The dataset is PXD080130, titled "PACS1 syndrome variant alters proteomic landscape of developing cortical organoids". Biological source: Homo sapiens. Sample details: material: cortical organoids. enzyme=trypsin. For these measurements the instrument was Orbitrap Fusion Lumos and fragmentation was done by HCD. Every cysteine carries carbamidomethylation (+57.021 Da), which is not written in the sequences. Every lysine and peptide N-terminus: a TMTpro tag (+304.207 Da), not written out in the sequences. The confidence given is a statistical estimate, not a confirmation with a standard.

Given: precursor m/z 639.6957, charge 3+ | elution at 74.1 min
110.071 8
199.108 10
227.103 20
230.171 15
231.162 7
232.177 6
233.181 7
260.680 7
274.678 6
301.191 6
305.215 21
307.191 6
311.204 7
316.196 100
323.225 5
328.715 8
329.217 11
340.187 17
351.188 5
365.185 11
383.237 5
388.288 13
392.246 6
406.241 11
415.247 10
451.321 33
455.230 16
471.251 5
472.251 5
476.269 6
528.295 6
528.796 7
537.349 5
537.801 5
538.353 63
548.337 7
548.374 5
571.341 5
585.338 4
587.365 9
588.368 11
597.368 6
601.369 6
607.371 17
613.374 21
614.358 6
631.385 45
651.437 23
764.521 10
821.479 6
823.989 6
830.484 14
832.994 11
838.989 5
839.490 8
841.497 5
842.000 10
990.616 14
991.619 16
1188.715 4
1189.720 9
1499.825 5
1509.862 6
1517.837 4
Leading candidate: RST[Phospho]PTPELISK - 0.98
Modifications: phosphorylation on T3; Formula: C69[13C]14H144N17[15N]4O27P; Monoisotopic mass: 1916.0629 Da; Precursor error: +1.2 ppm; Bonds covered: 8 of 10; Protein's organism: Homo sapiens; Residues whose order the peaks leave open: P4-T5, P6-E7
Ions assigned: int. PT at 199.11, int. PE at 227.10, b1^2 at 231.16, b2^2 at 274.68, cleaved tag at 305.22, b3-H3PO4^2 at 316.20, int. PEL at 340.19, b3^2 at 365.19, b5-H3PO4^2 at 415.25, y1 at 451.32, b5-H2O^2 at 455.23, b7-H3PO4^2 at 528.30, b7-H3PO4^2+i at 528.80, y2 at 538.35, b3-H3PO4 at 631.39, y3 at 651.44, y4 at 764.52, y6 at 990.62, y6+i at 991.62, y8 at 1188.72